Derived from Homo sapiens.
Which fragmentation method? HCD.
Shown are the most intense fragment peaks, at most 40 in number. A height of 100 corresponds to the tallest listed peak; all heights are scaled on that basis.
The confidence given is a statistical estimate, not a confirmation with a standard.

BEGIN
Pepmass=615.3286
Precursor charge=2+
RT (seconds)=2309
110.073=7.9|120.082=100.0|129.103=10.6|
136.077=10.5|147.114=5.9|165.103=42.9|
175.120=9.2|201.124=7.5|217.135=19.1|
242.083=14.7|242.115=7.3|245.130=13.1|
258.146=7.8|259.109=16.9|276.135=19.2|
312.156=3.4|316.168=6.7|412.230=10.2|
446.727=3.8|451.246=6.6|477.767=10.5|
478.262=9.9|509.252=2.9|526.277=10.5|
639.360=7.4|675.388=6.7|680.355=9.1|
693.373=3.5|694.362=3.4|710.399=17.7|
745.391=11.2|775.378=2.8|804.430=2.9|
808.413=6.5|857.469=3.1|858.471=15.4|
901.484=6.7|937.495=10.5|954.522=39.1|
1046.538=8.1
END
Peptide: FQPFALNHQK - very strong, 99%
Mods: none
Precursor error: +6.0 ppm
Cleavages seen: 7 of 9
Observed mass: 1228.643 Da
Peak identities:
110.073  immonium H
120.082  immonium F
129.103  y1-H2O
147.114  y1
217.135  int PF-CO
245.130  int PF
258.146  y2-NH3
259.109  b2-NH3
276.135  b2
316.168  int PFA
412.230  y3
477.767  y8++
509.252  y4-NH3
526.277  y4
639.360  y5
680.355  int PFALNH
693.373  y6-NH3
710.399  y6
857.469  y7
937.495  y8-NH3
954.522  y8